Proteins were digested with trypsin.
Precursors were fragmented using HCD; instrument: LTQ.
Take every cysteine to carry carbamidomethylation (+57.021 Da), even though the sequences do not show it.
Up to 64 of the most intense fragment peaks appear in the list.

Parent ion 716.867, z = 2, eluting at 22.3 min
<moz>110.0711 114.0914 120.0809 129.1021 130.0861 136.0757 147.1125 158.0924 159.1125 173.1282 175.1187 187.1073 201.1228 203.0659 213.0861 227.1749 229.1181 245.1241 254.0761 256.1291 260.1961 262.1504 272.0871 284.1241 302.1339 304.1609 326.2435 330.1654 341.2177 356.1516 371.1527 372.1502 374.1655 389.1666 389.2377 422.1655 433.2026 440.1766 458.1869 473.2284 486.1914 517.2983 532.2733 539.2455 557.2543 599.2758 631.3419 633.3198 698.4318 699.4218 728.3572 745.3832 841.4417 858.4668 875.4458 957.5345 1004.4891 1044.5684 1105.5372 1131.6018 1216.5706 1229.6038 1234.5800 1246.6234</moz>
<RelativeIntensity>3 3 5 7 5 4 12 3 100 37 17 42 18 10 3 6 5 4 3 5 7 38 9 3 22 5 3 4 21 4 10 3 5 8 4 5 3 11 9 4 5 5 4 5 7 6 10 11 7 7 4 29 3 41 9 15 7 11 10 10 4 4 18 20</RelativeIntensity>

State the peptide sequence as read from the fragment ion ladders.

The precursor ion at m/z 716.867 carries charge 2+, so its neutral mass is 1431.719 Da.

From a start of water plus a proton (19.018), the y ions read from the C-terminal end:
y1 147.1125: +128.0947 = K
y2 260.1961: +113.0836 = L/I
y3 389.2377: +129.0416 = E
y4 517.2983: +128.0606 = Q
y5 631.3419: +114.0436 = N
y6 745.3832: +114.0413 = N
y7 858.4668: +113.0836 = L/I
y8 957.5345: +99.0677 = V
y9 1044.5684: +87.0339 = S
y10 1131.6018: +87.0334 = S
y11 1246.6234: +115.0216 = D
Between the last y ion and the whole peptide (MH+): 186.10 = a gap that fits S + V (order open)

Series: b; read from: N-terminus; start: a proton (1.007):
b2 187.1073: +186.1000 = a gap that fits S + V (order open)
b3 302.1339: +115.0266 = D
b4 389.1666: +87.0327 = S

The steps fix (186.1000 Da)DSSVLNNQELK, where a mass stands for residues that they leave open. Mass does not tell L from I, so L stands for either.

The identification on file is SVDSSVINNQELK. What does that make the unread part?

SV weighs 186.100, for the gap of 186.1000.
Total: 1431.721 Da calculated, 1431.719 Da from the precursor.

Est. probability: 0.99
Annotation:
  129.10 y1-H2O
  130.09 y1-NH3
  147.11 y1
  159.11 a2
  187.11 b2
  203.07 internal DS
  260.20 y2
  284.12 b3-H2O
  302.13 b3
  371.15 b4-H2O
  372.15 internal NQE
  389.17 b4
  389.24 y3
  458.19 b5-H2O
  486.19 internal NNQE
  517.30 y4
  557.25 b6-H2O
  631.34 y5
  728.36 y6-NH3
  745.38 y6
  841.44 y7-NH3
  858.47 y7
  957.53 y8
  1044.57 y9
  1131.60 y10
  1229.60 y11-NH3
  1246.62 y11